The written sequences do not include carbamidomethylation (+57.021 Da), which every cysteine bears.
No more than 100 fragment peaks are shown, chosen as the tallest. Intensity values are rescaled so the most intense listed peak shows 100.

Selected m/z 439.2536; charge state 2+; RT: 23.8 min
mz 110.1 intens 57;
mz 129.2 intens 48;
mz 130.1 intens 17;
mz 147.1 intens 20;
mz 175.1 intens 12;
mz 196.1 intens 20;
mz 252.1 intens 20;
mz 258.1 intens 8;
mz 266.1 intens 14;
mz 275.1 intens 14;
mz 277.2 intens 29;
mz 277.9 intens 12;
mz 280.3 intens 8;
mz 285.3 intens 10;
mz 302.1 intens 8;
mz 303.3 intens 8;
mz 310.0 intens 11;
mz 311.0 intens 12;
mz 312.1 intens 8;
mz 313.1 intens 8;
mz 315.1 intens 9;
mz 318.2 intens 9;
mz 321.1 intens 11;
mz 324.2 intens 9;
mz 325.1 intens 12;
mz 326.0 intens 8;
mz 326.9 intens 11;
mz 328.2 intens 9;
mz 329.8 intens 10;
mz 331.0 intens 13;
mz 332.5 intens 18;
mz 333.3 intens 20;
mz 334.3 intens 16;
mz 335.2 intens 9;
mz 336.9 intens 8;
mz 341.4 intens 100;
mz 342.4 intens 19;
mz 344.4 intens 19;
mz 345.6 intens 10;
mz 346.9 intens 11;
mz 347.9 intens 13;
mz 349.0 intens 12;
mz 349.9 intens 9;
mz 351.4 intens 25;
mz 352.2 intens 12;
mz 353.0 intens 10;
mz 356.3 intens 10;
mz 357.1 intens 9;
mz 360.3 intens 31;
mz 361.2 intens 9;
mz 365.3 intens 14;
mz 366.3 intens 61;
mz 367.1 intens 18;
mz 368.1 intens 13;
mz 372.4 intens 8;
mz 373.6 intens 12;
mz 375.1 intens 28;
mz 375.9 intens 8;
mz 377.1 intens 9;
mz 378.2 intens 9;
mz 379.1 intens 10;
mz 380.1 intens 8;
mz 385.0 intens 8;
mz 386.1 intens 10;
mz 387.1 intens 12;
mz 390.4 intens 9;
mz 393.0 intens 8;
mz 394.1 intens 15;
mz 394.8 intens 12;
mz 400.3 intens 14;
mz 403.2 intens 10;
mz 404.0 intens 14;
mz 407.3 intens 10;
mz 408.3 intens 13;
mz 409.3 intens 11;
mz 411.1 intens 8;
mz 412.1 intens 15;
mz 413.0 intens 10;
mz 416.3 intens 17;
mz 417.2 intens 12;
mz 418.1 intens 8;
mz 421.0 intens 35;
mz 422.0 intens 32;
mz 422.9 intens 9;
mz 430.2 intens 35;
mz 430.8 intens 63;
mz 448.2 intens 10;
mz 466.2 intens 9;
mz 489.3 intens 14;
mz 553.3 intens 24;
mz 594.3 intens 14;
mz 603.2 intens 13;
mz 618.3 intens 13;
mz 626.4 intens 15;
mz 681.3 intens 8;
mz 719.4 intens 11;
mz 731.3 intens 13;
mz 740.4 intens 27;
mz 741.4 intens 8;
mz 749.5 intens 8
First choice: HNLTHKK
Certainty: 0.95
Calculated monoisotopic mass: 876.4930 Da
Precursor mass error: -0.4 ppm
Matched intensity: 21%
Bond coverage: 6 of 6
Taxon: Mus musculus
Neutral mass: 876.493 Da
Identified fragments: 366.3 [b6(2+)], 129.2 [y1-H2O], 430.2 [precursor-H2O(2+)], 740.4 [y6], 252.1 [b2], 147.1 [y1], 412.1 [y3], 626.4 [y5], 365.3 [b3], 275.1 [y2], 731.3 [b6], 603.2 [b5], 448.2 [b4-H2O], 466.2 [b4], 741.4 [y6 iso1], 258.1 [y2-NH3], 302.1 [b5(2+)]

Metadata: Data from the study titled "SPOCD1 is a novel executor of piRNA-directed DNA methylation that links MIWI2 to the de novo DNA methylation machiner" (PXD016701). Sample species: Mus musculus. The sample: material: foetal testis; time: embryonic day 16.5; genotype: wild type; treatment: benzonase; extract: anti-HA immunoprecipitation. Proteins were digested with trypsin. Instrument = Orbitrap Fusion Lumos; fragmentation = HCD. MS2 resolution: low (0.5 m/z tolerance).